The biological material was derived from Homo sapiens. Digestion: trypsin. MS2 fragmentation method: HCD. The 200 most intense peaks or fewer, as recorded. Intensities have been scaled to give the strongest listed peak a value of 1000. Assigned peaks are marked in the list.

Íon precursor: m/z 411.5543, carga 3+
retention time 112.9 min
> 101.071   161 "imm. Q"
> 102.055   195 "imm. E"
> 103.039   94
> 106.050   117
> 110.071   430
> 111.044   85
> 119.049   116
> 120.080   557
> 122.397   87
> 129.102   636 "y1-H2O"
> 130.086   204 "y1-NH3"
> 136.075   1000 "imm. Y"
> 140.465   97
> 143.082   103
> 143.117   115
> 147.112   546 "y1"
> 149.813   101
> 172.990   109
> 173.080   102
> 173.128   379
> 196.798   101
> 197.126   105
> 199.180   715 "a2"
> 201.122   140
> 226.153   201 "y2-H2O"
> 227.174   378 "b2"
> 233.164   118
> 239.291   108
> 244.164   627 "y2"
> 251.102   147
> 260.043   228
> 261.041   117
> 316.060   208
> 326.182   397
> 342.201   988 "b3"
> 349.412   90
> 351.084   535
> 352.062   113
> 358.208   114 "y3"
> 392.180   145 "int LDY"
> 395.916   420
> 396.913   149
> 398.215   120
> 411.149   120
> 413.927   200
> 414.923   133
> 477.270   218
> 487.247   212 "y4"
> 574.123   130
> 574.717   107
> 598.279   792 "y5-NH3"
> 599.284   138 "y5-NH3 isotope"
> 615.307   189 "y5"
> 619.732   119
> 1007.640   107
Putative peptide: LLDYLQENPK
Match probability: 99%
Matched intensity: 52% | Taxon: Homo sapiens | Observed mass: 1231.641 Da